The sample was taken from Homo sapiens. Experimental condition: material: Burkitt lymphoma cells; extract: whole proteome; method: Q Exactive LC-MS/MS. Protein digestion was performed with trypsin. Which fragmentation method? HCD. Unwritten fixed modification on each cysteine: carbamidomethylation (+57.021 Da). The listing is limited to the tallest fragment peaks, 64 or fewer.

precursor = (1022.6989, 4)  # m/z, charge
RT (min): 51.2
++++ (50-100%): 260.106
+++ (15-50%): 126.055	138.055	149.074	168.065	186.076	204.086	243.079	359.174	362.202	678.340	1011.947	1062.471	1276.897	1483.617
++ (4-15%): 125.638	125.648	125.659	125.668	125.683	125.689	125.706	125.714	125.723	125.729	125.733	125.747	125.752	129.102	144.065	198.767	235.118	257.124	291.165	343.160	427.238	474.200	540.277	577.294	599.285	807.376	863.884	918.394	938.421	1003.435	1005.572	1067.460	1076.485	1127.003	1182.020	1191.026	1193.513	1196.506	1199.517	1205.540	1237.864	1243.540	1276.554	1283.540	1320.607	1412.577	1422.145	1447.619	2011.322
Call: MQVDQEEPHVEEQQQQTPAENKAESEEMETSQAGSK isolated at M+1 [0.55]; MQVDQEEPHVEEQQQQ[+0.9840]TPAENKAESEEMETSQAGSK [0.30]
Species: Homo sapiens
Peak identities under the best match: b2 = 260.106 | y19(2+) = 1011.947 | b2-17 = 243.079 | y34(3+) iso1 = 1276.897 | y20(2+) = 1062.471 | y14 = 1483.617 | y7 = 678.340 | b3 = 359.174 | y4 = 362.202 | y9 = 938.421 | y12 = 1283.540 | y8 = 807.376 | y3 = 291.165 | y13 = 1412.577 | y33(3+) = 1243.540 | y6 = 577.294 | y10 = 1067.460 | y19-17(2+) = 1003.435 | y22-17(2+) = 1182.020 | y1-18 = 129.102 | y29(3+) = 1076.485 | QQ internal = 257.124 | PH internal = 235.118 | QVD internal = 343.160 | y26(2+) = 1447.619 | b10 = 1193.513 | b4 = 474.200 | y11 = 1196.506 | y34(3+) = 1276.554 | PAENK internal = 540.277 | b15(2+) = 918.394